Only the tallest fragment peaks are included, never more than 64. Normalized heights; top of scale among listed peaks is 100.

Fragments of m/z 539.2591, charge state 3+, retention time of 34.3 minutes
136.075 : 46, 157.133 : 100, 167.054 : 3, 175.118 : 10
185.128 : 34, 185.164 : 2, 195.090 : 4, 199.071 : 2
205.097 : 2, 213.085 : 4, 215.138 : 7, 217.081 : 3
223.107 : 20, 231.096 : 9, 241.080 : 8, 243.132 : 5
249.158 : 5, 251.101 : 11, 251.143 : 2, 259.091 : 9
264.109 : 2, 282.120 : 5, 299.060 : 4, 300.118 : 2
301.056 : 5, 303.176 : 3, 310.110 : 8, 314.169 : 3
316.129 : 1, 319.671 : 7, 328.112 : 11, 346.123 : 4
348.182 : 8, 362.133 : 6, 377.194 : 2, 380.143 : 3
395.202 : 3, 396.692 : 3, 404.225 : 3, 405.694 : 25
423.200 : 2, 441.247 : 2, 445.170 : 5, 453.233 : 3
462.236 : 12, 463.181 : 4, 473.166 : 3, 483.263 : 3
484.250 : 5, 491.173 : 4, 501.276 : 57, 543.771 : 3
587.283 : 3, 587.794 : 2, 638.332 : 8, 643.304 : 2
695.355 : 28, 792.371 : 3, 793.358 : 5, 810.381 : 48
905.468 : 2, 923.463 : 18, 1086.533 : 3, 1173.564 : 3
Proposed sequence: ALEESYLN[Deamidated]GHPTQR
Est. probability: 99%
Modifications: deamidation on N8
Formula: C69H106N20O25
Theoretical neutral mass: 1614.7638 Da
Error: -5.1 ppm
Intensity explained: 87%
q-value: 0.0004
Species: Nitrospira moscoviensis
Observed mass: 1614.755 Da
Labelled peaks: 136.075 [immonium Y] | 157.133 [a2] | 175.118 [y1] | 185.128 [b2] | 199.071 [internal ES-H2O] | 215.138 [internal LE-CO] | 217.081 [internal ES] | 223.107 [internal SY-CO] | 231.096 [internal EE-CO] | 241.080 [internal EE-H2O] | 243.132 [internal LE] | 251.101 [internal SY] | 251.143 [y4(2+)] | 259.091 [internal EE] | 303.176 [y2] | 314.169 [b3] | 319.671 [y5(2+)] | 328.112 [internal EES-H2O] | 346.123 [internal EES] | 348.182 [y6(2+)] | 362.133 [internal ESY-H2O] | 380.143 [internal ESY] | 396.692 [y7-H2O(2+)] | 404.225 [y3] | 405.694 [y7(2+)] | 453.233 [y8-H2O(2+)] | 462.236 [y8(2+)] | 483.263 [y4-H2O] | 484.250 [y4-NH3] | 501.276 [y4] | 543.771 [y9(2+)] | 587.283 [y10(2+)] | 638.332 [y5] | 695.355 [y6] | 792.371 [y7-H2O] | 793.358 [y7-NH3] | 810.381 [y7] | 923.463 [y8] | 1086.533 [y9] | 1173.564 [y10]

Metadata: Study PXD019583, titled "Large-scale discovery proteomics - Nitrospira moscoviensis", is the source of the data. Organism(s): Nitrospira moscoviensis. The proteins underwent trypsin digestion. For these measurements the instrument was Q Exactive.